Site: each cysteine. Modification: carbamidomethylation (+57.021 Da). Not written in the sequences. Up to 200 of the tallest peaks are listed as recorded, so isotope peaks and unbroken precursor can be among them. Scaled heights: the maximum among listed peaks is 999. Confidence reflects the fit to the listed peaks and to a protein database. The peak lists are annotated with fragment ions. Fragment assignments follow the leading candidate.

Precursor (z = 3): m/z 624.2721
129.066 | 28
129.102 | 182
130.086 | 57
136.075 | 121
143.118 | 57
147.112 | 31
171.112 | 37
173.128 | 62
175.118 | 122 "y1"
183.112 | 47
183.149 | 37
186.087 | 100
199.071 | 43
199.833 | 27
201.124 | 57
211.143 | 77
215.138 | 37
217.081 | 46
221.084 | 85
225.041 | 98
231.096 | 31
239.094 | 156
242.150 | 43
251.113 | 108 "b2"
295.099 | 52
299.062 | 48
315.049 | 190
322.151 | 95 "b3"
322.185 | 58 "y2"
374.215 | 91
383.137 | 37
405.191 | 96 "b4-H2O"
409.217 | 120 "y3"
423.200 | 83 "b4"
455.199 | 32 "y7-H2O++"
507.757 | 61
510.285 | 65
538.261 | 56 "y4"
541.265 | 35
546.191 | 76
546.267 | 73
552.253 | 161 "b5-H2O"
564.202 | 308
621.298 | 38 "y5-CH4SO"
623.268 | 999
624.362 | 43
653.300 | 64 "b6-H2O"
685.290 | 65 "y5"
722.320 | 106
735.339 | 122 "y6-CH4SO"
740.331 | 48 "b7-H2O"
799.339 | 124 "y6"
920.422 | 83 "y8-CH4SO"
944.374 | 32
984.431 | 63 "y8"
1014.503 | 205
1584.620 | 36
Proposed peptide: (ac)-AHATFTSEGQNM(ox)ESFR - 99%
PTMs: acetylation on the N-terminus and oxidation on M12; Elemental formula: C78H115N23O29S; Theoretical neutral mass: 1869.7952 Da; Precursor error: -0.4 ppm; Bond coverage: 10 of 15; Measured neutral mass: 1869.794 Da

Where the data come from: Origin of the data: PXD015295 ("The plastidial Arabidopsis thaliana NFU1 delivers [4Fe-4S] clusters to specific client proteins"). Taxon: Arabidopsis thaliana. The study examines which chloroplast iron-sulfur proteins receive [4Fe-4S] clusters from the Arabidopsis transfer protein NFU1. Recorded for this sample: material: seedlings; time: 14 days; extract: anti-GFP co-immunoprecipitate. enzyme=trypsin. What were the spectra measured on? Q Exactive. Fragments with a clear isotope pattern were recalculated as singly charged ions.